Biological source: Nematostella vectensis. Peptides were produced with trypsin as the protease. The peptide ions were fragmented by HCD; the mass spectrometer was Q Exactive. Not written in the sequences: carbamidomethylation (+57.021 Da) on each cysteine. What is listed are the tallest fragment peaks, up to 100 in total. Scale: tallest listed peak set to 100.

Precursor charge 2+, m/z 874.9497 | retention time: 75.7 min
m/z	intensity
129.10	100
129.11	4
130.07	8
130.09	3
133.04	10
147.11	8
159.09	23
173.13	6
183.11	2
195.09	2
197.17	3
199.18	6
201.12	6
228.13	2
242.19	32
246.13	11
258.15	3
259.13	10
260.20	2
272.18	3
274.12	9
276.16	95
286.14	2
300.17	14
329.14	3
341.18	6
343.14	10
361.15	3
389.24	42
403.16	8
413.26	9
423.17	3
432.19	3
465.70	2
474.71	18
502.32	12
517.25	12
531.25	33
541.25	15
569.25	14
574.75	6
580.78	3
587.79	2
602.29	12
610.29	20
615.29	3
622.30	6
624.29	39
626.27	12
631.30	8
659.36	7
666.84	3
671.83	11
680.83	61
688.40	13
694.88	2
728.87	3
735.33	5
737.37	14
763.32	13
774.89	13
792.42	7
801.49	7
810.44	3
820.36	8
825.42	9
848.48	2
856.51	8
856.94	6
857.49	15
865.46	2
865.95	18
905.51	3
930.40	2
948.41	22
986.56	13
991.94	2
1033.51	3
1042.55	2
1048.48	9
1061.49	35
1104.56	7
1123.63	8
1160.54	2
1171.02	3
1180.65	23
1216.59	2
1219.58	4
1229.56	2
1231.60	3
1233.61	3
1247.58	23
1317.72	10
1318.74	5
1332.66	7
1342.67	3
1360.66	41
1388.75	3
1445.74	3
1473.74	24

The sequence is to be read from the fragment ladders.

At charge 2+, a precursor m/z of 874.9497 gives a neutral mass of 1747.885 Da.

y series from the C-terminal end, starting value H2O + H+ (19.018):
y2 276.16: +257.14 = a gap consistent with E + K, or R + T
y3 389.24: +113.08 = L/I
y4 502.32: +113.08 = L/I
y5 688.40: +186.08 = W
y6 801.49: +113.09 = L/I
y8 986.56: +185.07 = a gap consistent with A + N, or G + Q
y9 1123.63: +137.07 = H
y10 1180.65: +57.02 = G
y11 1317.72: +137.07 = H
y12 1388.75: +71.03 = A
Beyond the last y ion, up to the whole peptide (MH+): 360.14 = residues left unassigned

b series from the N-terminal end, starting value H+ (1.007):
b2 201.12: +200.11 = a gap consistent with L/I + S, or T + V
b3 361.15: +160.03 = C(+57.02)
b4 432.19: +71.04 = A
b5 569.25: +137.06 = H
b6 626.27: +57.02 = G
b7 763.32: +137.05 = H
b9 948.41: +185.09 = a gap consistent with A + N, or G + Q
b10 1061.49: +113.08 = L/I
b11 1247.58: +186.09 = W
b12 1360.66: +113.08 = L/I
b13 1473.74: +113.08 = L/I
Subtract the last b ion from the whole peptide (MH+, less water): 257.14 = a gap consistent with E + K, or R + T

Combined: [200.11]CAHGH[185.09]LWLL[257.14]. These steps give only the mass of each gap. Mass does not tell L from I, so L stands for either.

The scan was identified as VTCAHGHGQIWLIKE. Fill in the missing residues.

200.11 Da is VT, whose residues add up to 200.116.
185.09 Da is GQ, whose residues add up to 185.080.
257.14 Da is KE, whose residues add up to 257.138.
Total: 1747.883 Da calculated, 1747.885 Da from the precursor.

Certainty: very strong, 99%
Ions assigned: 133.04 is C(cam) immonium | 159.09 is W immonium | 173.13 is a2 | 183.11 is b2-H2O | 195.09 is int HG | 201.12 is b2 | 242.19 is int IK | 258.15 is y2-H2O | 259.13 is y2-NH3 | 272.18 is int IW-CO | 276.16 is y2 | 300.17 is int IW | 343.14 is b3-H2O | 361.15 is b3 | 389.24 is y3 | 413.26 is int IWL | 432.19 is b4 | 465.70 is b9-H2O++ | 474.71 is b9++ | 502.32 is y4 | 531.25 is b10++ | 541.25 is a5 | 569.25 is b5 | 615.29 is b11-H2O++ | 624.29 is b11++ | 626.27 is b6 | 659.36 is y11++ | 671.83 is b12-H2O++ | 680.83 is b12++ | 688.40 is y5 | 694.88 is y12++ | 728.87 is b13-NH3++ | 735.33 is a7 | 737.37 is b13++ | 763.32 is b7 | 774.89 is y13++ | 792.42 is b14-H2O++ | 801.49 is y6 | 820.36 is b8 | 825.42 is y14++ | 865.95 is p-H2O++ | 930.40 is b9-H2O | 948.41 is b9 | 986.56 is y8 | 1061.49 is b10 | 1123.63 is y9 | 1180.65 is y10 | 1219.58 is a11 | 1229.56 is b11-H2O | 1247.58 is b11 | 1317.72 is y11 | 1332.66 is a12 | 1360.66 is b12 | 1388.75 is y12 | 1445.74 is a13 | 1473.74 is b13